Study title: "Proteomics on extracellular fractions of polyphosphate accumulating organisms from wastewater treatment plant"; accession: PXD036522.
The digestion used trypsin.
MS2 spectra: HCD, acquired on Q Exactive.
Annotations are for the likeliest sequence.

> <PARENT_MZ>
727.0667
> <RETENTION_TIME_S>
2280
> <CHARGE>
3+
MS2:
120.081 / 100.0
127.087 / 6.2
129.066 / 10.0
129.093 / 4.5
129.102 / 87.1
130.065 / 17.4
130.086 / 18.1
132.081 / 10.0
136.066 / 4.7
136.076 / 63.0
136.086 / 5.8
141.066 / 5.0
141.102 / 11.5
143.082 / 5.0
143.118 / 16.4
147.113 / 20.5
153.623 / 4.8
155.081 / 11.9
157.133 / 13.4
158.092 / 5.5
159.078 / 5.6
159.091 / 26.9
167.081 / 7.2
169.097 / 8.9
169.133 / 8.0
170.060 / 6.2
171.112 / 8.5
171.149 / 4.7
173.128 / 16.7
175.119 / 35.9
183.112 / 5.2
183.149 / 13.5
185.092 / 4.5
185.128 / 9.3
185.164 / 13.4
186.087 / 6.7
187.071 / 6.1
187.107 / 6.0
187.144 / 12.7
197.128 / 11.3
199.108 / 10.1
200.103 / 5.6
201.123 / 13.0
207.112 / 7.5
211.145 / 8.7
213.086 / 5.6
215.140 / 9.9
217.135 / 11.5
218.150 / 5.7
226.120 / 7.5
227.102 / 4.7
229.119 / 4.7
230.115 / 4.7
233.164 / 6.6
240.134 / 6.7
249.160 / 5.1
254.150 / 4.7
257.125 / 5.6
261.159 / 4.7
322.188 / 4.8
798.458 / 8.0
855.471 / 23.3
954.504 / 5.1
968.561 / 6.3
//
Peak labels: y1 +R at 175.12 | y2 +F at 322.19 | y6 at 798.46 | y7 +G at 855.47 | y8 +I at 968.56 | b2 +AP at 169.10 | b10 at 954.50 | y1-NH3 at 158.09 | a2 at 141.10 | internal GAA at 200.10 | internal TGA at 230.12 | internal AGQ at 257.13 | Imm-F at 120.08 | Imm-Y at 136.08
First choice: APMRVAVTGAAGQIGYSLLFR via the M+1 peak (prob. 0.75)